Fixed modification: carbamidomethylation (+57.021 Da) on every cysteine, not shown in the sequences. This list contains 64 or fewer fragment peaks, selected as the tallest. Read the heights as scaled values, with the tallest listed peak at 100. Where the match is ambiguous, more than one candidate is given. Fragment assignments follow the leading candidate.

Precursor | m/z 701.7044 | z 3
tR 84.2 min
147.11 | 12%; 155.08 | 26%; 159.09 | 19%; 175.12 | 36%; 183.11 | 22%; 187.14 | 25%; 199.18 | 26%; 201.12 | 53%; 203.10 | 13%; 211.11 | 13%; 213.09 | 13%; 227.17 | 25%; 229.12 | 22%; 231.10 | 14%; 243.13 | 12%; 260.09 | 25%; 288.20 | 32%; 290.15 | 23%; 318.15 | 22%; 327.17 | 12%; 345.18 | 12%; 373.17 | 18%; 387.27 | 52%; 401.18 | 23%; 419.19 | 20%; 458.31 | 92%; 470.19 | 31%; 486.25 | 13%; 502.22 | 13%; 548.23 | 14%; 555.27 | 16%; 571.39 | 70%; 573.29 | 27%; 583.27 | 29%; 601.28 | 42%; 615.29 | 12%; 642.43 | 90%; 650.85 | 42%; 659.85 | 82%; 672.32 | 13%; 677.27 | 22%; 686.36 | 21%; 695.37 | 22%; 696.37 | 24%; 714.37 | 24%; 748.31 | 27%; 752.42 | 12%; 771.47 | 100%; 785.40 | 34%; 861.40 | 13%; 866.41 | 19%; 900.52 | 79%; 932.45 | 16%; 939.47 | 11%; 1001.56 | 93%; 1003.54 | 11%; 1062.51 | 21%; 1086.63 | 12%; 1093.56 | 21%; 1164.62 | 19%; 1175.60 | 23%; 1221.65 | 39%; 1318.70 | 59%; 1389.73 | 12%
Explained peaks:
| m/z | ion |
|---|---|
| 771.47 | y7 |
| 1001.56 | y9 |
| 458.31 | y4 |
| 642.43 | y6 |
| 659.85 | y12++ |
| 900.52 | y8 |
| 571.39 | y5 |
| 1318.70 | y12 |
| 201.12 | a2 |
| 387.27 | y3 |
| 601.28 | b6 |
| 650.85 | y12-H2O++ |
| 1221.65 | y11 |
| 175.12 | y1 |
| 785.40 | b8 |
| 288.20 | y2 |
| 470.19 | b5-H2O |
| 583.27 | b6-H2O |
| 573.29 | a6 |
| 199.18 | int II-CO |
| 155.08 | int PG |
| 260.09 | int SDG |
| 227.17 | int II |
| 714.37 | b7 |
| 677.27 | int PGYTEE |
| 318.15 | int PGY |
| 229.12 | b2 |
| 695.37 | y13++ |
| 419.19 | int PGYT |
| 1164.62 | y10 |
| 373.17 | int SDGI |
| 548.23 | int PGYTE |
| 231.10 | int TE |
| 213.09 | int TE-H2O |
| 203.10 | int TE-CO |
| 211.11 | b2-H2O |
| 1389.73 | y13 |
| 939.47 | b10 |
Peptide call: EVSDGIIAPGYTEEALAVLR
Posterior probability: 99%
Elemental formula: C93H151N23O32
Precursor error: +0.9 ppm
Bonds covered: 15 of 19
Neutral mass: 2102.091 Da

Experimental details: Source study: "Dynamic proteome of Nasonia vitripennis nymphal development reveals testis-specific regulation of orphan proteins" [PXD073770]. Source organism: Nasonia vitripennis. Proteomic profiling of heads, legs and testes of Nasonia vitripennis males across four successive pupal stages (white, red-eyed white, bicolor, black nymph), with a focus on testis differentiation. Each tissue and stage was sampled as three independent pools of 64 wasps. Proteolysis: trypsin. The experiment used Q Exactive HF as its mass spectrometer.